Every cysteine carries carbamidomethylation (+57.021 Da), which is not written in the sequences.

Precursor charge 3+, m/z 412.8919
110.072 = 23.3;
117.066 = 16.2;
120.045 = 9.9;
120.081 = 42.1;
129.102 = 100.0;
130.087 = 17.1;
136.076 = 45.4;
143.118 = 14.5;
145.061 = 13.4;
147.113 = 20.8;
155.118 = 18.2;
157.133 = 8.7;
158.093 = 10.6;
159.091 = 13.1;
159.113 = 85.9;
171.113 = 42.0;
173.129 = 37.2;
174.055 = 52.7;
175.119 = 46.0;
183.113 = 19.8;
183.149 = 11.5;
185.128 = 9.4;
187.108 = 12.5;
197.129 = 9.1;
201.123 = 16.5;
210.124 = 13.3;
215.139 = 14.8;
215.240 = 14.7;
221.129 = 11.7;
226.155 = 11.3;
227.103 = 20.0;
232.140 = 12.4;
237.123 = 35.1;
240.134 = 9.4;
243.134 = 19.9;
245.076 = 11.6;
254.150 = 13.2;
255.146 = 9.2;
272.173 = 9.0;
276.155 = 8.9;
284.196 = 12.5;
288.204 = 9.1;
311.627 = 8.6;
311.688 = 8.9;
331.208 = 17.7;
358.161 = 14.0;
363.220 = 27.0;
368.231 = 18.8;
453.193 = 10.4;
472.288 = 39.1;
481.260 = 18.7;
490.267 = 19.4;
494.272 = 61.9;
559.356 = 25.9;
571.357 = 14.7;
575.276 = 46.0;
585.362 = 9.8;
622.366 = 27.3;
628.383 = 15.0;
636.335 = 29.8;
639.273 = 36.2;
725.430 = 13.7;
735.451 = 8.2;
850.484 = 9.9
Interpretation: GSIEDIKYVGR
Confidence: very high
Competing matches: none
PTMs: none
Explained intensity: 25%
Bonds covered: 9 of 10
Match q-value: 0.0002
Source protein: 2-oxoglutarate dehydrogenase, mitochondrial (LOC100839262, I1IX47)
Organism: Brachypodium distachyon
Precursor neutral mass: 1235.654 Da
Order not fixed by the main ion series: G1-S2
Fragment matches: y1 175.12; y2 232.14; y3 331.21; y4 494.27; y5 622.37; y5^2 311.69; y6 735.45; y6^2 368.23; y7 850.48; y8^2 490.27; b2 145.06; y1-NH3 158.09; y8-H2O^2 481.26; b3-H2O 240.13; a2 117.07; internal-IED 358.16; Y immonium 136.08

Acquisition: Species of origin: Brachypodium distachyon. Digest: trypsin. Spectra were acquired by HCD fragmentation; the instrument was Q Exactive HF.